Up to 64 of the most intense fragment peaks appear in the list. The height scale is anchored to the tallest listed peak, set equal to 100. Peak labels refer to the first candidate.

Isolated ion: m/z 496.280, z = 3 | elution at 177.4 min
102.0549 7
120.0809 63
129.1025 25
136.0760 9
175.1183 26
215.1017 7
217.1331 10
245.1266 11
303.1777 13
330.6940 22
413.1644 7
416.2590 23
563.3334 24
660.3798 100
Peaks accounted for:
* 102.0549 = imm. E
* 120.0809 = imm. F
* 175.1183 = y1
* 215.1017 = b2
* 217.1331 = PF-CO internal
* 245.1266 = PF internal
* 303.1777 = y2
* 330.6940 = y5 2+
* 416.2590 = y3
* 563.3334 = y4
* 660.3798 = y5
Assignment: VDVLSEALPFIQR, 99%
Mods: none | Elemental formula: C68H111N17O20 | Calculated monoisotopic mass: 1485.8191 Da

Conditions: Protease: trypsin. Recorded on Q Exactive.